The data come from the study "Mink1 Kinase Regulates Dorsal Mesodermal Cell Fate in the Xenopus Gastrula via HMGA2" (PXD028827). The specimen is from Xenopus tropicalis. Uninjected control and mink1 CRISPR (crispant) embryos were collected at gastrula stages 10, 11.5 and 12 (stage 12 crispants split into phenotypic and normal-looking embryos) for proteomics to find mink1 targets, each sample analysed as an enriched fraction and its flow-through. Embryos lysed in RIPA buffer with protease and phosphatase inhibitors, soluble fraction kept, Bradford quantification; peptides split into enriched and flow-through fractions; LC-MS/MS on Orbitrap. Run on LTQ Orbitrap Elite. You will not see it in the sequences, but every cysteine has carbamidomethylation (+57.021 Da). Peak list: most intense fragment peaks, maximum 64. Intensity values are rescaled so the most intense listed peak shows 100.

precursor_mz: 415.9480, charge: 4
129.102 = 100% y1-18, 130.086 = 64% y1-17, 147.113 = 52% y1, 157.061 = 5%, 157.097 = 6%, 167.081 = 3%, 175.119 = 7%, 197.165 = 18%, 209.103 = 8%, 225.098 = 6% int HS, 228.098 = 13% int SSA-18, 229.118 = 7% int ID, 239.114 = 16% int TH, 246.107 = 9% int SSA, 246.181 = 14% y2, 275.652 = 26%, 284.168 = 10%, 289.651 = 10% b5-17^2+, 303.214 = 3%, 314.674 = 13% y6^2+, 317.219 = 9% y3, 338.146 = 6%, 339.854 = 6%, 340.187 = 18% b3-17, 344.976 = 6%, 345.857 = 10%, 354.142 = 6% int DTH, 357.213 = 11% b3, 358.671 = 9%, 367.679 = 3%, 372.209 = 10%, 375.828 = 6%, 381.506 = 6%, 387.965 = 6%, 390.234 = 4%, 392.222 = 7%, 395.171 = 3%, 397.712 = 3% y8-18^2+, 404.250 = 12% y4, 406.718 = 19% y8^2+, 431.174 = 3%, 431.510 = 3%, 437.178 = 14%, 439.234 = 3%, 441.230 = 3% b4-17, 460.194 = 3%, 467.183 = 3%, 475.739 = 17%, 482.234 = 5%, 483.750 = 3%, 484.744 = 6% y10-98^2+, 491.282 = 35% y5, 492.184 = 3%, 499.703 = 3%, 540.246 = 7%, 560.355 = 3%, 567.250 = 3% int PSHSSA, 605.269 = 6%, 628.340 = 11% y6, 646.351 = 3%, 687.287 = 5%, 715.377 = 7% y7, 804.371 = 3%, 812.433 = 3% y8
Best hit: KIDTHSS(ph)PSHSSAVK (85%); or KIDTHS(ph)SPSHSSAVK (10%)
Same sequence; the site is what is uncertain.
Modifications: phosphorylation on S7; Formula: C66H110N21O27P; Stretches of unproven order: K1-D3, T4-S7